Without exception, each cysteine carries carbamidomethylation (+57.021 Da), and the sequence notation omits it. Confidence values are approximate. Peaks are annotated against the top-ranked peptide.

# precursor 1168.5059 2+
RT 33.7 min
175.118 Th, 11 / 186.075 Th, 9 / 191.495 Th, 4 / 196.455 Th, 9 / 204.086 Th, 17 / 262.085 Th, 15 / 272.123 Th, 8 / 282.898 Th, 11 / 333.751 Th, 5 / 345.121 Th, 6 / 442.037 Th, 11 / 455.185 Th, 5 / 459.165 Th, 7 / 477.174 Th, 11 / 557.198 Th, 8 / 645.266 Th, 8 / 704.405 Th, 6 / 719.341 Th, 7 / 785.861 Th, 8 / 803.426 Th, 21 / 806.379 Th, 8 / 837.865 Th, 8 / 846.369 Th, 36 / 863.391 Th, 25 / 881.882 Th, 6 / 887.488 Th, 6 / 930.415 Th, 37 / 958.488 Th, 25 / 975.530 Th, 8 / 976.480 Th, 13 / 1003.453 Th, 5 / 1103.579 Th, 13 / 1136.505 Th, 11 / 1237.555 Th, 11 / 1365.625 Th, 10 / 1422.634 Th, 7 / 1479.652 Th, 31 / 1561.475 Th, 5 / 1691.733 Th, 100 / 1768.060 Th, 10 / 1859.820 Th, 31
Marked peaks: 175.118 = y1; 262.085 = b2; 345.121 = b3-H2O; 455.185 = int(PDGGGA); 459.165 = b4-H2O; 477.174 = b4; 557.198 = b5-NH3; 645.266 = b6; 719.341 = y6; 806.379 = y7; 837.865 = y17-NH3++; 846.369 = y17++; 863.391 = y8; 881.882 = y18++; 930.415 = y19++; 976.480 = y9; 1136.505 = y10; 1237.555 = y11; 1365.625 = y13; 1422.634 = y14; 1479.652 = y15; 1691.733 = y17; 1859.820 = y19
Proposed peptide: TCTNPAPDGGGATCLGSSSQNQR, high
Elemental formula: C89H146N32O38S2
Matched intensity: 69%
Source protein: Complement C8 alpha chain (C8A, A0A671W938)
Taxon: Sparus aurata
Order not shown by the fragments: T1-C2, T3-N4, P7-D8, G11-A12, S18-Q22

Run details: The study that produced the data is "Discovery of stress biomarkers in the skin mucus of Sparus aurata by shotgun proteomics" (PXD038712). This sample is of Sparus aurata origin. Digestion was done with trypsin. Data acquired on Q Exactive.